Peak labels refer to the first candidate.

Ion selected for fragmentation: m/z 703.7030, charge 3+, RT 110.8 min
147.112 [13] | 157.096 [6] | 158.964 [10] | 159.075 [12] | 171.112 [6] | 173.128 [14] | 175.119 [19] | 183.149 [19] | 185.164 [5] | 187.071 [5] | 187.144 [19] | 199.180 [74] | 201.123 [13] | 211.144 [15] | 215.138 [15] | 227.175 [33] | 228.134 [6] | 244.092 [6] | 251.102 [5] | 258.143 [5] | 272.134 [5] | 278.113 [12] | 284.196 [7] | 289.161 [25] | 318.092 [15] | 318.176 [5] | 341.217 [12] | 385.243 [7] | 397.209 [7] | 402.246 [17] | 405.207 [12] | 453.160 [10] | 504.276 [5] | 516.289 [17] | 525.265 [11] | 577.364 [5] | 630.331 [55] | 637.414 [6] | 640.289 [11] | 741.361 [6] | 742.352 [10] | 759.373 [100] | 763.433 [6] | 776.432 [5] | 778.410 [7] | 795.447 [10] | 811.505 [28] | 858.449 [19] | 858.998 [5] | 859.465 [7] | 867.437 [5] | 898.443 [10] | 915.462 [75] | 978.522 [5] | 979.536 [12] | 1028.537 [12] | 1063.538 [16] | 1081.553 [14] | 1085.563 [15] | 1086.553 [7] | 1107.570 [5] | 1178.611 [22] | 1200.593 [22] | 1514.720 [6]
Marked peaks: 175.119 is y1, 289.161 is y2, 402.246 is y3, 516.289 is y4, 630.331 is y5, 759.373 is y6, 858.449 is y7, 915.462 is y8, 1028.537 is y9, 1085.563 is y10, 1200.593 is y11, 1514.720 is y14, 227.175 is b2, 284.196 is b3, 385.243 is b4, 1081.553 is b11, 272.134 is y2-NH3, 741.361 is y6-H2O, 742.352 is y6-NH3, 898.443 is y8-NH3, 577.364 is b6-H2O, 763.433 is b8-H2O, 1063.538 is b11-H2O, 199.180 is a2, 157.096 is internal GV, 159.075 is internal GT, 171.112 is internal IG, 183.149 is internal PI-CO, 187.071 is internal GE, 211.144 is internal PI, 228.134 is internal NI, 244.092 is internal QN[Deamidated], 397.209 is internal PIGE, 525.265 is internal PIGEQ, 640.289 is internal PIGEQN[Deamidated]
Match: IIGTPIGEQN[Deamidated]GLGVENNINR (0.98)
Modified residues: deamidation on N10
Calculated mass: 2108.0862 Da
Precursor error: +0.5 ppm
Share of listed intensity explained: 70%
Protein: pH-response regulator protein palF/RIM8 (RIM8, P53179)
Position in protein: 388-407

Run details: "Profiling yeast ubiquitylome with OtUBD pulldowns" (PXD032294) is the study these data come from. Sample species: Saccharomyces cerevisiae. Conditions of this sample: material: whole cell lysate, affinity pulldown eluate; medium: YPD; time: mid-exponential phase. Peptides were generated by digestion with trypsin. The data come from Q Exactive.